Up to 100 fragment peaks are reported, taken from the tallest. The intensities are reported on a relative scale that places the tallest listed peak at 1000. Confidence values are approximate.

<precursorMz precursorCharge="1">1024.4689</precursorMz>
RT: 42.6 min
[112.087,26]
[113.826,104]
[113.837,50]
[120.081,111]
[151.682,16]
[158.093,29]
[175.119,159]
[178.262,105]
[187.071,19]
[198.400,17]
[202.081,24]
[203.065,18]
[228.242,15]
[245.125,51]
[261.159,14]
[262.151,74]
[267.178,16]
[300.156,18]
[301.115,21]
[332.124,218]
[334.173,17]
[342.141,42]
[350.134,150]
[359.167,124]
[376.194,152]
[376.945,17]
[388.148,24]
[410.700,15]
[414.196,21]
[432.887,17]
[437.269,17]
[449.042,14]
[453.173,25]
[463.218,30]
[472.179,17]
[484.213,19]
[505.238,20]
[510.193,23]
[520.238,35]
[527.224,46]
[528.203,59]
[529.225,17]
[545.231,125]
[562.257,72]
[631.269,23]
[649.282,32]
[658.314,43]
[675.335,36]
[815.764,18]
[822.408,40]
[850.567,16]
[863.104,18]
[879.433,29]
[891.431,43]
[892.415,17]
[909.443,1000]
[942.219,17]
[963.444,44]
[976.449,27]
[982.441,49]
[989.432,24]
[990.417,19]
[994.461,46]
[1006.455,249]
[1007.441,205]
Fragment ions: 112.087 immonium R-NH3, 120.081 immonium F, 175.119 y(1), 187.071 internal-GE, 202.081 internal-NS, 203.065 b(2), 261.159 internal-FI, 262.151 y(2), 300.156 internal-IGE, 301.115 internal-GEN, 350.134 b(3), 376.194 y(3), 388.148 internal-GENS, 414.196 internal-IGEN, 463.218 b(4), 505.238 y(4), 520.238 b(5), 545.231 y(5)-NH3, 562.257 y(5), 631.269 b(6)-H2O, 649.282 b(6), 658.314 y(6)-NH3, 675.335 y(6), 822.408 y(7), 891.431 y(8)-H2O, 892.415 y(8)-NH3, 909.443 y(8), 1006.455 precursor-H2O, 1007.441 precursor-NH3
Interpretation: DSFIGENSR
Match confidence: 0.99
Could also be: none close
Formula: C42H65N13O17
Calculated mass: 1023.4621 Da
Error: -0.5 ppm
Intensity explained: 67%
Bonds covered: 8 of 8
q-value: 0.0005
Measured neutral mass: 1023.462 Da

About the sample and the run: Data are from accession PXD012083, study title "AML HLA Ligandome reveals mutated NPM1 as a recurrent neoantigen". This sample is of Homo sapiens origin. Proteolytic digestion was not part of the sample preparation. Fragmented by HCD.